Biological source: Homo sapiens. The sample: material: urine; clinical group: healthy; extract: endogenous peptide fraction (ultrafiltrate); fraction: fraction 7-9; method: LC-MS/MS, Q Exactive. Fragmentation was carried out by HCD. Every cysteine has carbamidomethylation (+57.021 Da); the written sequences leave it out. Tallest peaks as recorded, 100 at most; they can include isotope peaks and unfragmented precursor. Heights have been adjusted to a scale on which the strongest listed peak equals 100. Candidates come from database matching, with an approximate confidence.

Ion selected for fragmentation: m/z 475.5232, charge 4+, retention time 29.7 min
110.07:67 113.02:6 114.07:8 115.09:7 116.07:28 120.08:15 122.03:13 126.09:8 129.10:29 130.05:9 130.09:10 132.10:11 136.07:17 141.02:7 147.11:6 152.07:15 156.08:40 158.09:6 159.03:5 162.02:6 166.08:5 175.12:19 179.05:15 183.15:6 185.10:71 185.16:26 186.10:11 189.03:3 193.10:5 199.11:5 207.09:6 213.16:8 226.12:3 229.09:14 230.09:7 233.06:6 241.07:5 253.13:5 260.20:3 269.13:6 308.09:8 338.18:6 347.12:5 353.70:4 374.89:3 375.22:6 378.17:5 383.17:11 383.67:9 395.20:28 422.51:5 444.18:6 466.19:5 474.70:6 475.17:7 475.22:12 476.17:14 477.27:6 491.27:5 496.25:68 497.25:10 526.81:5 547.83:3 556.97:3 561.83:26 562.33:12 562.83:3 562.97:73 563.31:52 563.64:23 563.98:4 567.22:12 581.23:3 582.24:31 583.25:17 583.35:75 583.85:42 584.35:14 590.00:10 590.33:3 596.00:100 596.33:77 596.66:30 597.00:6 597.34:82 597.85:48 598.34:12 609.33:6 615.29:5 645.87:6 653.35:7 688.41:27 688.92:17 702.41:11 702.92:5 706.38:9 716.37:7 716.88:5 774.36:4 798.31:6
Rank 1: IVVRWSRPQAPITGYR
Match confidence: very high
Molecular formula: C87H139N27O21 | Backbone bonds with an ion: 10 of 15 | Taxon: Homo sapiens
Peak assignments: 596.00 y15^3 | 597.34 b10^2 | 596.33 y15^3 M+1 | 562.97 y14^3 | 496.25 y4 | 563.31 y14^3 M+1 | 597.85 b10^2 M+1 | 596.66 y15^3 M+2 | 395.20 y3 | 185.16 a2 | 561.83 b9^2 | 563.64 y14^3 M+2 | 175.12 y1 | 136.07 imm Y | 598.34 b10^2 M+2 | 562.33 b9^2 M+1 | 702.41 b12^2 | 497.25 y4 M+1 | 706.38 y6 | 213.16 b2 | 716.37 y12^2 | 597.00 y15^3 M+3 | 645.87 b11^2 | 609.33 y5 | 338.18 y2 | 158.09 y1-NH3 | 716.88 y12^2 M+1 | 378.17 y3-NH3 | 702.92 b12^2 M+1 | 353.70 y6^2 | 563.98 y14^3 M+3 | 562.83 b9^2 M+2 | 226.12 internal-PQ | 374.89 b9^3